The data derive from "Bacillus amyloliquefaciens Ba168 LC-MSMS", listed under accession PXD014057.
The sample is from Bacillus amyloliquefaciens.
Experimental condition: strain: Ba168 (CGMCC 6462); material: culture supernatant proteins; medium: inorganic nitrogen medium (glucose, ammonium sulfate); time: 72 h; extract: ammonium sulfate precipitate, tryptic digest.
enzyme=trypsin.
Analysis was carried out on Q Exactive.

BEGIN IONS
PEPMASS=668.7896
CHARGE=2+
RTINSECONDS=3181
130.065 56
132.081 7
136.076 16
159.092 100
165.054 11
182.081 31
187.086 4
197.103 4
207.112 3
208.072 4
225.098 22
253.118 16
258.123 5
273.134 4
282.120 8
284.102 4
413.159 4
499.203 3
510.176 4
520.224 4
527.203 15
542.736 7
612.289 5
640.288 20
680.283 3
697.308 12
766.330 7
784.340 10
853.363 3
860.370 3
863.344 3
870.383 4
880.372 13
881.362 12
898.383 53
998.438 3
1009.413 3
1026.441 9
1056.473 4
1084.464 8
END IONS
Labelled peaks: immonium W = 159.092; b9 = 898.383; y1 = 182.081; b2 = 225.098; b6 = 640.288; y2 = 253.118; immonium Y = 136.076; b5 = 527.203; b9-H2O = 880.372; b9-NH3 = 881.362; b7 = 697.308; b8 = 784.340; b3 = 282.120; b10 = 1084.464; b8-H2O = 766.330; b10++ = 542.736; internal-WA = 258.123; a6 = 612.289; b4 = 413.159; b5-NH3 = 510.176; a9 = 870.383; a2 = 197.103; a10 = 1056.473; b7-NH3 = 680.283
Plausible peptides:
1. SHGMNLGSNWAY (confidence 0.99)
Modifications: none
Mass error: -1.5 ppm
Explained intensity: 76%
Cleavages seen: 10 of 11
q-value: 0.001
Termini: one end was not made by the enzyme
Residues the ladder does not order: S1-H2